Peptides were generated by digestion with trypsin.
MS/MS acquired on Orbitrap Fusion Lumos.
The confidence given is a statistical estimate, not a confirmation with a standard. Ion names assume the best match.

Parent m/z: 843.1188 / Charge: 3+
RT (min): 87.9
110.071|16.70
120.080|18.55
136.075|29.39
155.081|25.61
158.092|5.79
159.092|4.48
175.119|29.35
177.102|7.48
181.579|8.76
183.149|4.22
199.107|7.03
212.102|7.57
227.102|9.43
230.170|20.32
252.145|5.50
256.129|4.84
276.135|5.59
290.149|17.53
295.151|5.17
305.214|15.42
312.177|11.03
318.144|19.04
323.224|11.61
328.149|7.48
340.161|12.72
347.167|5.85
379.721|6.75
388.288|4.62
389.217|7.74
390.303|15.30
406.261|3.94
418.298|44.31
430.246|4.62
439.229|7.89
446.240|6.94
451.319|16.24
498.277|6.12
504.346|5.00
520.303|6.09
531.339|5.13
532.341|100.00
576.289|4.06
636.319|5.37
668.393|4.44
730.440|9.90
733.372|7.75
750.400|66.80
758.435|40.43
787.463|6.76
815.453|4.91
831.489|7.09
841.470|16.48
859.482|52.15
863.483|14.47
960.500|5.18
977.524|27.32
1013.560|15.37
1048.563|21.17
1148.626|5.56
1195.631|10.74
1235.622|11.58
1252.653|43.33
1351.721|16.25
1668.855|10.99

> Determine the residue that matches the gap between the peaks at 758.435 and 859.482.
Between the peaks lies a gap of 101.047, matching threonine (T), for which the residue mass is 101.048.

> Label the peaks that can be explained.
b2 532.341 | y6 750.400 | b5 859.482 | b1 418.298 | y11 1252.653 | b4 758.435 | immonium Y 136.075 | y1 175.119 | y8 977.524 | internal PG 155.081 | y9 1048.563 | internal PGY 318.144 | immonium F 120.080 | immonium H 110.071 | b5-18 841.470 | y12 1351.721 | whole tag 305.214 | b7 1013.560 | a1 390.303 | y7 863.483 | internal PNQ 340.161 | y11-17 1235.622 | y2 312.177 | y15 1668.855 | y10 1195.631 | a4 730.440 | internal PE 227.102 | internal NLPN 439.229 | y6-17 733.372 | internal NP 212.102 | internal PET 328.149 | a5 831.489 | internal TP 199.107 | internal FANL 446.240 | y1-17 158.092 | internal GFA 276.135 | y5-17 636.319 | y8-17 960.500 | y2-17 295.151 | a2 504.346 | internal TPG 256.129 | internal PNQVH 576.289

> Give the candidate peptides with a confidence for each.
  [+304.2071]-INPETPGYVGFANLPNQVHR (confidence 0.99)

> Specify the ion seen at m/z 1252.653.
The ion observed at m/z 1252.653 is y11. It represents the last 11 residues (GFANLPNQVHR), charge 1+.

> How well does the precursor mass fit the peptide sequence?
Error in ppm: +1.7 (calculated m/z 843.1174).